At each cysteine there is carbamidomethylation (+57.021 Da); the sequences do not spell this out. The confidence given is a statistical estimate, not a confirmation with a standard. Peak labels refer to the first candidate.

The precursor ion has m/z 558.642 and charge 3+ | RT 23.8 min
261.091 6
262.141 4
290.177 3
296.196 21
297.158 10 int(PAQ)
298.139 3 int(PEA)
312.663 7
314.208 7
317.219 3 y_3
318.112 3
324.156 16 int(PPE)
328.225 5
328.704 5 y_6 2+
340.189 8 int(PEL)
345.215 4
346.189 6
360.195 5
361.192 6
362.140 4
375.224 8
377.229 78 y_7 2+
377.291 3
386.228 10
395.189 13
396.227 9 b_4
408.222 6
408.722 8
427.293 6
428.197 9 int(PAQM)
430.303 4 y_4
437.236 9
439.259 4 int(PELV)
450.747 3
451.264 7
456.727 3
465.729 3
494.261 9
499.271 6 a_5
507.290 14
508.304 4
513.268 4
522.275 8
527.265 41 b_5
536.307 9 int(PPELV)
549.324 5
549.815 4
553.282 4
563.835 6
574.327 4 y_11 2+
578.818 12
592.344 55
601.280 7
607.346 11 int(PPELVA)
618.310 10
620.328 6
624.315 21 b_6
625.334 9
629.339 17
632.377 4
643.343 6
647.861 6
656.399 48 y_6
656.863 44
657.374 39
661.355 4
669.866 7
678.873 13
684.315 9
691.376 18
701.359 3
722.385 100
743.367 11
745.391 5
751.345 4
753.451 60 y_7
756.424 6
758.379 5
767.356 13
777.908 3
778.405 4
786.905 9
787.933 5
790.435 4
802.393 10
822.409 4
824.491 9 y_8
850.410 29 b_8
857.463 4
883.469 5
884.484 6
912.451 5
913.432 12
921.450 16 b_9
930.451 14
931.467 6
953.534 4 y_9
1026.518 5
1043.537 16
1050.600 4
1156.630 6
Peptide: VPAQMPPEAPPELVAK - 0.90
Theoretical neutral mass: 1672.8858 Da | Share of listed intensity explained: 35%

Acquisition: Sample species: Myxococcus xanthus. The proteins had been digested by trypsin. Fragment spectra were generated by HCD and measured on Orbitrap Exploris 480.